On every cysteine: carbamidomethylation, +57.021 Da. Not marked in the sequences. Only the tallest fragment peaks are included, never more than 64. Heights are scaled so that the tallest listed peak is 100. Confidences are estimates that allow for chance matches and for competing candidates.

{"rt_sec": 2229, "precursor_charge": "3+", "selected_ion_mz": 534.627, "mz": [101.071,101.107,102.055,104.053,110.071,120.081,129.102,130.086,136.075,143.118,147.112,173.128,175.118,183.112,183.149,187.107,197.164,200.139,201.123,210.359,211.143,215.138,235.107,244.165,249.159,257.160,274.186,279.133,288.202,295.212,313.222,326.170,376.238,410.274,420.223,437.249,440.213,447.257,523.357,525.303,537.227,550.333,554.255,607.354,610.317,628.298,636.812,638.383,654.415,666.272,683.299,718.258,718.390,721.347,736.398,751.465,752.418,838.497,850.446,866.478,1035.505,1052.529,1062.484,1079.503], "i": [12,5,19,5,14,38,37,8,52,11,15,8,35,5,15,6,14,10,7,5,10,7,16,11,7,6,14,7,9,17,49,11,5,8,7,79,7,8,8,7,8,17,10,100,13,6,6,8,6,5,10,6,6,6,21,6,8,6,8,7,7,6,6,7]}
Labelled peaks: 175.118 [y1 +R] | 274.186 [y2 +V] | 437.249 [y3 +Y] | 550.333 [y4 +I] | 607.354 [y5 +G] | 736.398 [y6 +E] | 850.446 [y7 +N] | 1079.503 [y9 +DN] | 200.139 [b2 +KA] | 313.222 [b3 +I] | 410.274 [b4 +P] | 523.357 [b5 +L] | 638.383 [b6 +D] | 866.478 [b8 +NN] | 1052.529 [b10 +EG] | 257.160 [y2-NH3] | 420.223 [y3-NH3] | 718.390 [y6-H2O] | 1062.484 [y9-NH3] | 636.812 [y11-NH3++] | 183.112 [b2-NH3] | 295.212 [b3-H2O] | 1035.505 [b10-NH3] | 101.107 [a1] | 183.149 [int. IP-CO] | 211.143 [int. IP] | 326.170 [int. PLD] | 440.213 [int. PLDN] | 554.255 [int. PLDNN] | 683.299 [int. PLDNNE] | 102.055 [E immonium] | 136.075 [Y immonium]
Candidate: KAIPLDNNEGIYVR (prob. 99%)
Elemental formula: C71H116N20O22; Calculated mass: 1600.8573 Da; Matched intensity: 64%; Bond coverage: 12 of 13; Neutral mass: 1600.859 Da; Order taken from the database: K1-A2

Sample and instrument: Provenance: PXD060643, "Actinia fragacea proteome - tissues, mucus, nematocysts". Sample species: Actinia fragacea. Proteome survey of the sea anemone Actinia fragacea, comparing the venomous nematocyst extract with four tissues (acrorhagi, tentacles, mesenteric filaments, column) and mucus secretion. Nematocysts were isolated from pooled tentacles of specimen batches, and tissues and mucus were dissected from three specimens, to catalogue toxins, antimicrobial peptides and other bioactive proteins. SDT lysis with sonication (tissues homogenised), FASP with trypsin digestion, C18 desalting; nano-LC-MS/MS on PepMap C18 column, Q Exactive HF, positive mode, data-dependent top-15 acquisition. The sample: material: nematocysts; extract: SDT buffer protein extract, trypsin digest. The digest was prepared with trypsin. Mass spectrometer: Q Exactive HF.